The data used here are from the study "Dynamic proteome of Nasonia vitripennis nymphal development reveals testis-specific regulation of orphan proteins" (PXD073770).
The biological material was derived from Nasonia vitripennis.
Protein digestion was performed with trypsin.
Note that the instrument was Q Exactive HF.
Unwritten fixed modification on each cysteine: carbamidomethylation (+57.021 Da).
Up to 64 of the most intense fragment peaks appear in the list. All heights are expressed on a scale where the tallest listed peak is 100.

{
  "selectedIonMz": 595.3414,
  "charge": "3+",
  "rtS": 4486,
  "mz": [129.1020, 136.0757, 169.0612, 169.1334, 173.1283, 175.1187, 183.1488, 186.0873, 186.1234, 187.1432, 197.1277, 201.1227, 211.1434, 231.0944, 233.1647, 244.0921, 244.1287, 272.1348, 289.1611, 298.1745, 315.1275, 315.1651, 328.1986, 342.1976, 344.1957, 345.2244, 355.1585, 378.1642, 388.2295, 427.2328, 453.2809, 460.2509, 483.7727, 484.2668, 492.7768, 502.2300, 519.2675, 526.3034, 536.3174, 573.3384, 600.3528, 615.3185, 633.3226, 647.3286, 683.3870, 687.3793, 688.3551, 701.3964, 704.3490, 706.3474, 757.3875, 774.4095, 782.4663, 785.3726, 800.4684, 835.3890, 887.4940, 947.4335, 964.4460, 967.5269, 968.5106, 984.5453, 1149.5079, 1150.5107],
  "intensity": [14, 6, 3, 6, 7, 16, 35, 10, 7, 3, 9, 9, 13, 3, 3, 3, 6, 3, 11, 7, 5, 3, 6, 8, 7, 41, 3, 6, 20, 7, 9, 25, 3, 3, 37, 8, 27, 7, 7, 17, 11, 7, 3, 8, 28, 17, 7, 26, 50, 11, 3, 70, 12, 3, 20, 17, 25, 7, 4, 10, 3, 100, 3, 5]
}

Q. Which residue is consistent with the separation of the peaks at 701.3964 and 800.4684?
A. The distance between the peaks is 99.0720, which fits the residue mass of valine (V), 99.0684.

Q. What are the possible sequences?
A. GKAPVFTVPLSNLDGLR
Confidence: 0.99

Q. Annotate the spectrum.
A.
  984.5453 y9
  774.4095 y7
  345.2244 y3
  492.7768 y9(2+)
  183.1488 internal PL-28
  683.3870 b7-18
  701.3964 b7
  887.4940 y8
  460.2509 y4
  800.4684 b8
  687.3793 y6
  573.3384 y5
  175.1187 y1
  211.1434 internal PL
  600.3528 b6
  967.5269 y9-17
  201.1227 internal TV
  453.2809 b5
  197.1277 internal PV
  342.1976 b7-18(2+)
  186.1234 b2
  344.1957 y6(2+)
  298.1745 internal TVP
  173.1283 internal TV-28
  169.1334 internal PV-28
  328.1986 y3-17
  483.7727 y9-18(2+)
  315.1651 internal LSN
  757.3875 y7-17
  484.2668 y9-17(2+)

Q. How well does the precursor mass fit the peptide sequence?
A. That is an error of +1.8 ppm, since the calculated m/z is 595.3403.

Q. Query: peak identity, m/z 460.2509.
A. The ion at m/z 460.2509 is y4, corresponding to the last 4 residues (DGLR), charge 1+.